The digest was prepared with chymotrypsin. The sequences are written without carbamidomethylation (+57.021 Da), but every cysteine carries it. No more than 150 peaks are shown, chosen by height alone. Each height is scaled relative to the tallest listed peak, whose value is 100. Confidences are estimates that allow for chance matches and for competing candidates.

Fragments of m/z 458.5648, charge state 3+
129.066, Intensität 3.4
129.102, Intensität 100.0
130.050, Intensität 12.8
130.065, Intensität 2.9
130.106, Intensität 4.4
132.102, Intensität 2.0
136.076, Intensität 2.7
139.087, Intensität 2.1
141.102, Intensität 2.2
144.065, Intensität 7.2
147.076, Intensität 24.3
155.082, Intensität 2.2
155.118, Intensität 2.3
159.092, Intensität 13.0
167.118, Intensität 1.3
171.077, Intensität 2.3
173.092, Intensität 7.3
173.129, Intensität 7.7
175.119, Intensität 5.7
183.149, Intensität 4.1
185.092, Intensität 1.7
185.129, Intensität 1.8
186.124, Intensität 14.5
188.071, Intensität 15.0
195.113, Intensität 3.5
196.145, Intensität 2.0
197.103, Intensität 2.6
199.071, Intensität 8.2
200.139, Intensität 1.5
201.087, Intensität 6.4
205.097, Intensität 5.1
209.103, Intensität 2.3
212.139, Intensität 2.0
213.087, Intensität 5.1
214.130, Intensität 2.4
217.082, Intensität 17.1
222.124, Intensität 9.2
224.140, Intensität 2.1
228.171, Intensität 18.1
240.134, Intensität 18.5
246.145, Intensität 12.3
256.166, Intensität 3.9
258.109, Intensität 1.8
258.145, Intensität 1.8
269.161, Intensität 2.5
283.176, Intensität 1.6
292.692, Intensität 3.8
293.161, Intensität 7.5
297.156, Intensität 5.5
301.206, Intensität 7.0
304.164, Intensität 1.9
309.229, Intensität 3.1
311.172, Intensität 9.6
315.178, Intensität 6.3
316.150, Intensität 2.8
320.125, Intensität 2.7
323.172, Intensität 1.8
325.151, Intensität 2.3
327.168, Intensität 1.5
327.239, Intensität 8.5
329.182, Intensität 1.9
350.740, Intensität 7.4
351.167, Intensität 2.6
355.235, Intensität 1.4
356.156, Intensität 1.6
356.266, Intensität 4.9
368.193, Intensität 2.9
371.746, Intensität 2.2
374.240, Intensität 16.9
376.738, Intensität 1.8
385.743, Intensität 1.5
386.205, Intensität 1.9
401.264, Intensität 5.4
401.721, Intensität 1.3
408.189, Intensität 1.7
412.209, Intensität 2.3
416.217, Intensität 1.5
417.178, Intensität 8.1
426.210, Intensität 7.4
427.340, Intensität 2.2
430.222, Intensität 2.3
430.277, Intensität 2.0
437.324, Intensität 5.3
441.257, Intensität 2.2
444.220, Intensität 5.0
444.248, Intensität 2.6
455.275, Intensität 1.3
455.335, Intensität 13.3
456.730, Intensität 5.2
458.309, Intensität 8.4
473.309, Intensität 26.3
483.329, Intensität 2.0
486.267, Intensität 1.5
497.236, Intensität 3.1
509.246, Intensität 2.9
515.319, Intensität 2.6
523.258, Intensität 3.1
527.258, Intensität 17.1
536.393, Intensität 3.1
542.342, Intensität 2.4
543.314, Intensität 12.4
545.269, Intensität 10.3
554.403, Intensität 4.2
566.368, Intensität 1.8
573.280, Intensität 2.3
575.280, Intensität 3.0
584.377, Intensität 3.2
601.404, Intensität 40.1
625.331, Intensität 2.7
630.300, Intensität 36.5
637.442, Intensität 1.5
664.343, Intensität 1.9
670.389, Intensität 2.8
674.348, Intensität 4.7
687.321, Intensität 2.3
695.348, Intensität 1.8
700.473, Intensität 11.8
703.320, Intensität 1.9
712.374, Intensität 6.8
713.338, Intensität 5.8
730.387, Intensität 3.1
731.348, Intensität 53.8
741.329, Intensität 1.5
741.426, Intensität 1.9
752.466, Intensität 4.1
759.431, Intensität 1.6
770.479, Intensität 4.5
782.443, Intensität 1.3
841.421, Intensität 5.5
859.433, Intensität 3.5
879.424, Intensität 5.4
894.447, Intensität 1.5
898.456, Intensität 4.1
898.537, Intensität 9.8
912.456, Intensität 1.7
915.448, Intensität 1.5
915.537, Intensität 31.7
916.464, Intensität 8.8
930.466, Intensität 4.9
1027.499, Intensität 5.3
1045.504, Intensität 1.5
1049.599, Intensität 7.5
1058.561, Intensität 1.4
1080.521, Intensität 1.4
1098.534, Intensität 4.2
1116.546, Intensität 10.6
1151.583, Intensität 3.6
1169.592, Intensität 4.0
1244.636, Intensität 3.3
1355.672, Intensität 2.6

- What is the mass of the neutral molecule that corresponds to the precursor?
  Subtract 1.00728 from the m/z and multiply the result by 3: 1372.673 Da.

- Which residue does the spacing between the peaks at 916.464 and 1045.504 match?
  Here the gap is 129.040, a match for glutamate (E) with its residue mass of 129.043.

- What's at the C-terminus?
  Tryptophan (W)

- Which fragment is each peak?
  159.09 -> imm. W, 205.10 -> y1, 240.13 -> b2-H2O, 258.11 -> internal AEG, 258.15 -> b2, 311.17 -> b3-H2O, 315.18 -> internal TGR, 320.13 -> y2, 329.18 -> b3, 386.21 -> internal KAEG, 416.22 -> internal EGKT, 417.18 -> y3, 426.21 -> internal GRPD, 430.22 -> y7²⁺, 497.24 -> b5-H2O, 523.26 -> y9²⁺, 573.28 -> y4, 625.33 -> b6-H2O, 630.30 -> y5, 713.34 -> y6-H2O, 731.35 -> y6, 898.46 -> y8-H2O, 916.46 -> y8, 1027.50 -> y9-H2O, 1045.50 -> y9, 1098.53 -> y10-H2O, 1116.55 -> y10, 1151.58 -> b11-H2O, 1169.59 -> b11, 1244.64 -> y11

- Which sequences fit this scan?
  EKAEGKTGRPDW
Probability: 0.99
Other candidates: none

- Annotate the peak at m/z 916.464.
  m/z 916.464 is due to y8, that is, the last 8 residues (GKTGRPDW), charge 1+.

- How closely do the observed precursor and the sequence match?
  m/z calculated: 458.5651. Resulting error: -0.7 ppm.